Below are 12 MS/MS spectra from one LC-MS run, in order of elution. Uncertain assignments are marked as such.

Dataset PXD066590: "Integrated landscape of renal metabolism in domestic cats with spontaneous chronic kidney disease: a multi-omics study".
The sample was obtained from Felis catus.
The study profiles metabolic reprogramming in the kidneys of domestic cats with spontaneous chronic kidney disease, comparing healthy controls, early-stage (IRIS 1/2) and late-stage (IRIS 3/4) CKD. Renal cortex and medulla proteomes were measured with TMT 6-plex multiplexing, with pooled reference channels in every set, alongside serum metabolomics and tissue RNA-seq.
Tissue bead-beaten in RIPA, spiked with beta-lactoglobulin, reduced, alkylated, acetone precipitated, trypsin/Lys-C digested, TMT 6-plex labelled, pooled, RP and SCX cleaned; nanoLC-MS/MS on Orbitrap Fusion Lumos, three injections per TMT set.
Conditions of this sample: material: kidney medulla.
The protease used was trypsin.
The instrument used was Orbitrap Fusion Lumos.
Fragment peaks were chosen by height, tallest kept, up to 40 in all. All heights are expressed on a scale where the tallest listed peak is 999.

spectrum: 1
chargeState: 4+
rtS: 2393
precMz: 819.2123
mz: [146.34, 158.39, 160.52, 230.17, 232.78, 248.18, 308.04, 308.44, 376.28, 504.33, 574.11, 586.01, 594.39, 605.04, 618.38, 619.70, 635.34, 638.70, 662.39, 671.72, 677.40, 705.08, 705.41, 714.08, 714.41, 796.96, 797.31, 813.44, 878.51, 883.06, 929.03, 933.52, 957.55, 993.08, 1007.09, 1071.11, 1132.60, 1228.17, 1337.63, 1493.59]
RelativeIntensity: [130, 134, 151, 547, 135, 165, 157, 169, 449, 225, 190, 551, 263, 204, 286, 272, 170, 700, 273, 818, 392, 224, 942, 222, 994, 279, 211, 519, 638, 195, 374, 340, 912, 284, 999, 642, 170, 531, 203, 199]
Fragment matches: 376.28 (y1); 504.33 (y2); 618.38 (y3); 705.41 (y4); 933.52 (y6); 594.39 (b4^2); 878.51 (b9^2); 586.01 (b9^3); 929.03 (b10^2); 619.70 (b10^3); 957.55 (b11^2); 638.70 (b11^3); 1007.09 (b12^2); 671.72 (b12^3); 1071.11 (b13^2); 714.41 (b13^3); 1228.17 (b16^2); 230.17 (tag ion)
Leading candidate: (+229.16)-K(+229.16)NEK(+229.16)PLENDTGVQAQDISNQK(+229.16) picked at isotope +1 - 0.99

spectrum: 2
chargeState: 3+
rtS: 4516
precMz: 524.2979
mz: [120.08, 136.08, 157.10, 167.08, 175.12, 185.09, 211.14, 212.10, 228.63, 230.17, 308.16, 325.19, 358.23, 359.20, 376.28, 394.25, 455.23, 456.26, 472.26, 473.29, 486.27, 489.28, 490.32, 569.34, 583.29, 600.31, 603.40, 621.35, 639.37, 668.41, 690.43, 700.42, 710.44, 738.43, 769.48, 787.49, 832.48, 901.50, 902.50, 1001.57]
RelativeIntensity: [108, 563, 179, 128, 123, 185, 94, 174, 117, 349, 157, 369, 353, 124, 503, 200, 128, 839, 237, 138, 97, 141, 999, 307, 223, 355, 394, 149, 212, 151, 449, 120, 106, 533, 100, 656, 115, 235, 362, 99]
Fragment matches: 376.28 (y1); 490.32 (y2); 603.40 (y3); 690.43 (y4); 787.49 (y5); 394.25 (y5^2); 212.10 (b2); 325.19 (b3); 472.26 (b4); 600.31 (b5); 473.29 (y2-NH3); 769.48 (y5-H2O); 308.16 (b3-NH3); 455.23 (b4-NH3); 583.29 (b5-NH3); 157.10 (int(PS-CO)); 167.08 (int(PS-H2O)); 185.09 (int(PS)); 211.14 (int(PL)); 486.27 (int(PLFQ)); 120.08 (F immonium); 230.17 (tag ion)
Leading candidate: NPLFQPSPSLNK(+229.16) - 0.99

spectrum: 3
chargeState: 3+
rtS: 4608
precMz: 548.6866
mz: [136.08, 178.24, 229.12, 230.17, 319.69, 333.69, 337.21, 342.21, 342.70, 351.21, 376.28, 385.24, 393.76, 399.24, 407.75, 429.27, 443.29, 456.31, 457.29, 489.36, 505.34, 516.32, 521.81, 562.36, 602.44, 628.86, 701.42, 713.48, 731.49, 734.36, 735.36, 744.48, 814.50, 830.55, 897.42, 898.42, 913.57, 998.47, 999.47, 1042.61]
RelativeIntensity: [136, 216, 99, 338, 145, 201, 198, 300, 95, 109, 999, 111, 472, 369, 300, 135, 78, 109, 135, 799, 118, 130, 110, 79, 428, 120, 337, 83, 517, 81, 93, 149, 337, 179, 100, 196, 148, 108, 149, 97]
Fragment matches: 376.28 (y1); 489.36 (y2); 602.44 (y3); 731.49 (y4); 830.55 (y5); 1042.61 (b7); 713.48 (y4-H2O); 229.12 (int(VE)); 342.21 (int(ELV)); 230.17 (tag ion)
Leading candidate: (+229.16)-LQTELVEILK(+229.16) - 0.90

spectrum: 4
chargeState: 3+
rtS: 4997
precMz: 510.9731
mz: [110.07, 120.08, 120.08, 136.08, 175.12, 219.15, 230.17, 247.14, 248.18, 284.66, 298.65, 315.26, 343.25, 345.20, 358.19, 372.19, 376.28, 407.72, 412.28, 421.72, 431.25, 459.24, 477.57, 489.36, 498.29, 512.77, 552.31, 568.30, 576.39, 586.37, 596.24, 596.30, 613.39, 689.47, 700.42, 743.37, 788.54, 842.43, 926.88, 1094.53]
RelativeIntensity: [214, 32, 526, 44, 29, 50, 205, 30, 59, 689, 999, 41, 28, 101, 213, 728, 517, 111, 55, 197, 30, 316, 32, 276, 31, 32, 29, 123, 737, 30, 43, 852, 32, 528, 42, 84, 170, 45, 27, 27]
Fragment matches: 376.28 (y1); 489.36 (y2); 576.39 (y3); 689.47 (y4); 788.54 (y5); 345.20 (b1); 459.24 (b3); 596.30 (b4); 298.65 (b4^2); 743.37 (b5); 372.19 (b5^2); 842.43 (b6); 421.72 (b6^2); 512.77 (b8-H2O^2); 431.25 (a3); 568.30 (a4); 219.15 (int(FV-CO)); 247.14 (int(FV)); 110.07 (H immonium); 120.08 (F immonium); 230.17 (tag ion)
Leading candidate: (+229.16)-N(+0.98)GGHFVISIK(+229.16) - 0.99

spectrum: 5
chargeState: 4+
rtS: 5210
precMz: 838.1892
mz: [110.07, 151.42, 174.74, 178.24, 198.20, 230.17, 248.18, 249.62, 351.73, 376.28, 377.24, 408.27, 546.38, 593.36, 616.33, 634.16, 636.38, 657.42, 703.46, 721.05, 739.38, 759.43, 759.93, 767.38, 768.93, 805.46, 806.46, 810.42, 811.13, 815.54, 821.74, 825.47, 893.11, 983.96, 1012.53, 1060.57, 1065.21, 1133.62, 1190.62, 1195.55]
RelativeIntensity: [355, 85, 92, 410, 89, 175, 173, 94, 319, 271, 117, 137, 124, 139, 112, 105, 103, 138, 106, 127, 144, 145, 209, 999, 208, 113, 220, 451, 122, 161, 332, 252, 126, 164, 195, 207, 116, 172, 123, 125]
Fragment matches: 376.28 (y1); 546.38 (y3); 351.73 (b2^2); 815.54 (b3); 408.27 (b3^2); 636.38 (b8^2); 657.42 (y4-NH3); 759.43 (b10-H2O^2); 110.07 (H immonium); 230.17 (tag ion); 759.93 (b10-H2O^2 13C)
Leading candidate: (+229.16)-K(+229.16)DLPSQGSYTLMQDHEGDVDQGLK(+229.16) picked at isotope +1 - 0.85

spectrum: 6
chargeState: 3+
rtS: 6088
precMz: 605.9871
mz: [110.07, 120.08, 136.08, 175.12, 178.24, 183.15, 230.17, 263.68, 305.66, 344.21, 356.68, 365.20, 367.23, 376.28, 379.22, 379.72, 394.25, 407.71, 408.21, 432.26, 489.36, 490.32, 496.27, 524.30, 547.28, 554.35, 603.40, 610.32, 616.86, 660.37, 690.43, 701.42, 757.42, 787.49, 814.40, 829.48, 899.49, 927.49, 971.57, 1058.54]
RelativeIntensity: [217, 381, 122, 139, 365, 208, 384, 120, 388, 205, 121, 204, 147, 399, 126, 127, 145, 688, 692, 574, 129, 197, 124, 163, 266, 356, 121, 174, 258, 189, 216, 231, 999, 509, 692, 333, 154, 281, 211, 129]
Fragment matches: 175.12 (y1); 432.26 (y4); 547.28 (y5); 660.37 (y6); 757.42 (y7); 379.22 (y7^2); 367.23 (b1); 496.27 (b2); 610.32 (b3); 305.66 (b3^2); 814.40 (b5); 407.71 (b5^2); 927.49 (b6); 1058.54 (b7); 899.49 (a6); 110.07 (H immonium); 120.08 (F immonium); 230.17 (tag ion); 379.72 (y7^2 13C); 408.21 (b5^2 13C)
Leading candidate: (+229.16)-HENFGLMPLN(+0.98)GSLR picked at isotope +1 - 0.90

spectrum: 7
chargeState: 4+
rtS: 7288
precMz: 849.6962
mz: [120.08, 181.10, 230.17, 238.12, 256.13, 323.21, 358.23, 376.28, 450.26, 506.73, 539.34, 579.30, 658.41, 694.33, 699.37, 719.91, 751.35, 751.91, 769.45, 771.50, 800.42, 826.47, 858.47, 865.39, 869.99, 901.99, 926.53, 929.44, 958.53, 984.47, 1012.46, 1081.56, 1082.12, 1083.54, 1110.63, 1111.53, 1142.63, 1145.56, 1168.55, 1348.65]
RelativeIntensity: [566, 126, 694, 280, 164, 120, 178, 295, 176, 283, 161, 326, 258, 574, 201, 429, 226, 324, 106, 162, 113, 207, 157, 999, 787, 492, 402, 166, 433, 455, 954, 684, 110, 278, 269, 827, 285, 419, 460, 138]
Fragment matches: 376.28 (y1); 539.34 (y2); 699.37 (y3); 800.42 (y4); 1145.56 (y7); 751.91 (y8^2); 858.47 (y10^2); 901.99 (y11^2); 958.53 (y12^2); 1142.63 (y16^2); 450.26 (b2); 579.30 (b3); 694.33 (b4); 751.35 (b5); 865.39 (b6); 1012.46 (b7); 1111.53 (b8); 1168.55 (b9); 929.44 (y5-H2O); 1081.56 (y7-CH4SO); 719.91 (y8-CH4SO^2); 826.47 (y10-CH4SO^2); 869.99 (y11-CH4SO^2); 926.53 (y12-CH4SO^2); 1110.63 (y16-CH4SO^2); 1348.65 (b11-H2O); 984.47 (a7); 1083.54 (a8); 238.12 (int(GPT-H2O)); 256.13 (int(GPT)); 658.41 (int(SNVK(+229.16))); 120.08 (F immonium); 230.17 (tag ion)
Leading candidate: (+229.16)-GYEN(+0.98)GNFVGPTIISNVK(+229.16)PTM(+15.99)TC(+57.02)YK(+229.16) picked at isotope +1 - 0.90

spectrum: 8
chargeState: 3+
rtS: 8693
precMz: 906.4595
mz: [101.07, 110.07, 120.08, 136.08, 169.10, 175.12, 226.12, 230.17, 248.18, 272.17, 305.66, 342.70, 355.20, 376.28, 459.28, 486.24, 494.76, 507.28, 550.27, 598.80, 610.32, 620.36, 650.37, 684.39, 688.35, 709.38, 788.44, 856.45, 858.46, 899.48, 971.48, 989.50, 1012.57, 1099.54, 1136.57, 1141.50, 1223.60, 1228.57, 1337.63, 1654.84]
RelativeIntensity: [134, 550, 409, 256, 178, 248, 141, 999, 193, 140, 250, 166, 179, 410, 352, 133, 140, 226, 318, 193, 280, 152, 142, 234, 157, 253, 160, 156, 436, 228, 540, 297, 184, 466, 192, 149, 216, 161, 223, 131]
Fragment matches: 175.12 (y1); 688.35 (y6); 858.46 (y8); 989.50 (y9); 1136.57 (y10); 1223.60 (y11); 1337.63 (y12); 610.32 (b3); 305.66 (b3^2); 709.38 (b4); 355.20 (b4^2); 856.45 (b5); 971.48 (b6); 486.24 (b6^2); 1099.54 (b7); 550.27 (b7^2); 598.80 (b8^2); 169.10 (int(PA)); 226.12 (int(QP)); 101.07 (Q immonium); 110.07 (H immonium); 120.08 (F immonium); 230.17 (tag ion)
Leading candidate: (+229.16)-HQDVFDQPALNSFMGLGQAAWR - 0.90

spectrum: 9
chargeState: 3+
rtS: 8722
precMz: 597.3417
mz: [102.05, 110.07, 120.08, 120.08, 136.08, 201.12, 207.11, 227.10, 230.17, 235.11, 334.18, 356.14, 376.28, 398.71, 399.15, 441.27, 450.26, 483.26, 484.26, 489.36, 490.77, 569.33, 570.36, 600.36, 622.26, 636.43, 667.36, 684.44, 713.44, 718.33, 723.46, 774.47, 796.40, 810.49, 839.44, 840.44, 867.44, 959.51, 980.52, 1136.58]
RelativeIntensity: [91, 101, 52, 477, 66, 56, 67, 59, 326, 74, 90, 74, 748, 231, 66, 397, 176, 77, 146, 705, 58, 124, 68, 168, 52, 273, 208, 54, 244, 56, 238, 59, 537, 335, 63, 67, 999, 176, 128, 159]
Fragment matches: 376.28 (y1); 489.36 (y2); 636.43 (y3); 723.46 (y4); 810.49 (y5); 441.27 (b2); 667.36 (b4); 796.40 (b5); 867.44 (b6); 980.52 (b7); 1136.58 (b9-H2O); 839.44 (a6); 201.12 (int(LS)); 207.11 (int(SF-CO)); 227.10 (int(PE)); 235.11 (int(SF)); 356.14 (int(PEE)); 102.05 (E immonium); 120.08 (F immonium); 230.17 (tag ion); 840.44 (a6 13C)
Leading candidate: (+229.16)-PNPEEALSSFLK(+229.16) - 0.99

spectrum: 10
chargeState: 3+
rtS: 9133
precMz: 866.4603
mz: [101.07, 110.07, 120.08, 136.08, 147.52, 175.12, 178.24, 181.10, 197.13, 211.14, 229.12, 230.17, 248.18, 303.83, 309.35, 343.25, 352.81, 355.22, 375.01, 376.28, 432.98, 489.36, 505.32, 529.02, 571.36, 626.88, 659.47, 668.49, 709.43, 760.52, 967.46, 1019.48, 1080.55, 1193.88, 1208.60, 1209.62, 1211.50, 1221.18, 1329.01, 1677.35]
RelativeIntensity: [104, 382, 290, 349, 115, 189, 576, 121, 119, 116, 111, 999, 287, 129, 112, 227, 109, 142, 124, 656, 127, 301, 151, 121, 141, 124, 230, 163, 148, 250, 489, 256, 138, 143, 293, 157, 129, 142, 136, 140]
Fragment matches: 376.28 (y1); 489.36 (y2); 659.47 (y4); 760.52 (y5); 343.25 (b1); 967.46 (b5); 1080.55 (b6); 1208.60 (b7); 101.07 (Q immonium); 136.08 (Y immonium); 230.17 (tag ion)
Leading candidate: (+229.16)-LWYC(+57.02)DLQQESN(+0.98)GITGILK(+229.16) - 0.85

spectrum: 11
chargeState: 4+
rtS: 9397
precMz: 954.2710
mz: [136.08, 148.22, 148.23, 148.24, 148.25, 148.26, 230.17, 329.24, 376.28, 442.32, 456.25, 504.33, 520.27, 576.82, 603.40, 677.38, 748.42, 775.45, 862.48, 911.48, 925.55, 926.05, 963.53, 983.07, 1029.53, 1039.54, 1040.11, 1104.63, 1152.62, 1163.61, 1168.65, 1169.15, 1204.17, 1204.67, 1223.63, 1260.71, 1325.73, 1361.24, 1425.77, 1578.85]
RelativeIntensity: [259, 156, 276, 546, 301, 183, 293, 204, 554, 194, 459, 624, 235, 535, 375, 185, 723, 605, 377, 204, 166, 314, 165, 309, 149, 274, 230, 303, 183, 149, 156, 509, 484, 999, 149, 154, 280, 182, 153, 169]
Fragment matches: 376.28 (y1); 504.33 (y2); 603.40 (y3); 775.45 (y5); 862.48 (y6); 963.53 (y7); 1163.61 (y9); 677.38 (b4); 748.42 (b5); 911.48 (b6); 1039.54 (b7); 1152.62 (b8); 925.55 (b12^2); 983.07 (b13^2); 1168.65 (b16^2); 1204.17 (b17^2); 1260.71 (b18^2); 136.08 (Y immonium); 230.17 (tag ion); 926.05 (b12^2 13C); 1169.15 (b16^2 13C); 1204.67 (b17^2 13C)
Leading candidate: (+229.16)-ATFQAYQILINK(+229.16)DIEEAIEAETSGDVQK(+229.16) picked at isotope +2 - 0.99

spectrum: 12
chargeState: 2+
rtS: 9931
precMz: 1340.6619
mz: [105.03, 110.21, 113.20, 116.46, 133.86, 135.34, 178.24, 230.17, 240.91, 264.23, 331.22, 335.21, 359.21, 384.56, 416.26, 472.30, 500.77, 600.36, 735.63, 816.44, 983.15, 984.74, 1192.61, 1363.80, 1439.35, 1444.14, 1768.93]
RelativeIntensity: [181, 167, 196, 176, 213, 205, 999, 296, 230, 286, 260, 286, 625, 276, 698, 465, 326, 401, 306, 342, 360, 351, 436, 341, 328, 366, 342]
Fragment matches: 416.26 (y3); 359.21 (b1); 472.30 (b2); 600.36 (b3); 816.44 (b5); 331.22 (a1); 230.17 (tag ion)
Leading candidate: (+229.16)-ELQSEFVEVMN(+0.98)EIWANDQIR - 0.50; else (+229.16)-ELQSEFVEVMNEIWAN(+0.98)DQIR - 0.15